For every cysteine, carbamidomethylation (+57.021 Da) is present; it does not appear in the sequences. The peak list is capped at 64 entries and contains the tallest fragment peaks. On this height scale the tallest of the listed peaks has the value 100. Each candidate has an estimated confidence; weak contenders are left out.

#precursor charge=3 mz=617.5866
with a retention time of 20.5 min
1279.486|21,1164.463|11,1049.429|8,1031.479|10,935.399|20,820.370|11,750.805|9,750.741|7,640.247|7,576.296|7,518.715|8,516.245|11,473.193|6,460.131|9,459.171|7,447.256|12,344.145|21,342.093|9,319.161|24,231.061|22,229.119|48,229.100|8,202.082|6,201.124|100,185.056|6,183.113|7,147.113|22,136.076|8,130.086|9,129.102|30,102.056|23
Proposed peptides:
* VEDDLDDNDEDEKGDK | near certain
Modified residues: none; Molecular formula: C72H111N19O38; Theoretical neutral mass: 1849.7337 Da; Precursor mass error: +2.3 ppm; Explained intensity: 81%; Bonds covered: 12 of 15; Order not shown by the fragments: V1-E2, E10-D11, G14-D15
Annotation:
* 201.124 = a2
* 229.119 = b2
* 129.102 = y1-18
* 319.161 = y3
* 102.056 = imm(E)
* 147.113 = y1
* 231.061 = int. DD
* 344.145 = b3
* 1279.486 = y11
* 935.399 = y8
* 447.256 = y4
* 1164.463 = y10
* 820.370 = y7
* 460.131 = int. DDND
* 130.086 = y1-17
* 1049.429 = y9
* 459.171 = b4
* 640.247 = y11^2
* 576.296 = y5

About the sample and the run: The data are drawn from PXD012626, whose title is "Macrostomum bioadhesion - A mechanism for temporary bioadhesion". In terms of species, the sample is from Macrostomum lignano. Experimental condition: strain: DV1; material: tail tissue; extract: deglycosylated. The proteins had been digested by trypsin. Instrument: Q Exactive, HCD.